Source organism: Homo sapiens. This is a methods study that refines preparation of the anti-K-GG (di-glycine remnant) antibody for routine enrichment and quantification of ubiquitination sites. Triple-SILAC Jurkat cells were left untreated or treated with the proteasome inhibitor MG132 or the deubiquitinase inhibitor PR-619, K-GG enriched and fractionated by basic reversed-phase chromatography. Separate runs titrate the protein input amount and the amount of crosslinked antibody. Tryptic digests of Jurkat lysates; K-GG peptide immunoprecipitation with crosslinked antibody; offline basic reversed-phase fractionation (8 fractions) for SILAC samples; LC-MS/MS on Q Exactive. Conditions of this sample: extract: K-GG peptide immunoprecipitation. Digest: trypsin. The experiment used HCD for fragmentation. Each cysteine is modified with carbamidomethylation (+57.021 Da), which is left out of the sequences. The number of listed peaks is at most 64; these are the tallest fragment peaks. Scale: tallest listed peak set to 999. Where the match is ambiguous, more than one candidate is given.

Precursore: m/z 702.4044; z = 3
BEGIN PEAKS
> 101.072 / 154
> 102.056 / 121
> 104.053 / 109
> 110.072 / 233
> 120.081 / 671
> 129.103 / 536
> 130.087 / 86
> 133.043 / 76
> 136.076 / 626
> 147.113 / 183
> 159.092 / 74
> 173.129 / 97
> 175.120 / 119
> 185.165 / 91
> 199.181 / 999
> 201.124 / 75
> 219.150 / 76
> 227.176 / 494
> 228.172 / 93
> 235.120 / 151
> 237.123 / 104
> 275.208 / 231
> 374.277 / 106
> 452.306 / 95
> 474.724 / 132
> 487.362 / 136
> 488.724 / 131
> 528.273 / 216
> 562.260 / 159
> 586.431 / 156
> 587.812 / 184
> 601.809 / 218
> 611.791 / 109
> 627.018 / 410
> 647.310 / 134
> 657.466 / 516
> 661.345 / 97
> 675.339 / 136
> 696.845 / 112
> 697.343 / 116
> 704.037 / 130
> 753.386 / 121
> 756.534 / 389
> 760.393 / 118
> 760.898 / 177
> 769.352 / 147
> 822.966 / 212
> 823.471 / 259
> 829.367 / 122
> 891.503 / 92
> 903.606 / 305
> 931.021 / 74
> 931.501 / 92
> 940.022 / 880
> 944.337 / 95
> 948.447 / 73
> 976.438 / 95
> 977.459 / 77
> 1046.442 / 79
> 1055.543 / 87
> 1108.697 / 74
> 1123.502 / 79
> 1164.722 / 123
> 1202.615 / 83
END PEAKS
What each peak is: {"147.113": "y1", "275.208": "y2", "374.277": "y3", "487.362": "y4", "586.431": "y5", "657.466": "y6", "756.534": "y7", "903.606": "y8", "452.306": "y8++", "1164.722": "y11", "822.966": "y15++", "891.503": "y16++", "940.022": "y17++", "627.018": "y17+++", "227.176": "b2", "1055.543": "b10", "528.273": "b10++", "1202.615": "b11", "601.809": "b11++", "675.339": "b12++", "760.393": "b14++", "129.103": "y1-H2O", "130.087": "y1-NH3", "931.021": "y17-H2O++", "931.501": "y17-NH3++", "199.181": "a2", "228.172": "int VK", "235.120": "int PH", "101.072": "imm Q", "110.072": "imm H", "120.081": "imm F", "760.898": "b14++ isotope", "823.471": "y15++ isotope"}
Assignment: ILPHHQNTGGFFVAVLVKK
Probability correct: 99%
Elemental formula: C100H157N27O23; Theoretical neutral mass: 2104.1946 Da; Intensity explained: 69%; Backbone bonds with an ion: 13 of 18; Protein match: RNA cytosine C(5)-methyltransferase NSUN2 (NSUN2, Q08J23); Taxon: Homo sapiens; Precursor neutral mass: 2104.191 Da; Stretches of unproven order: H5-T8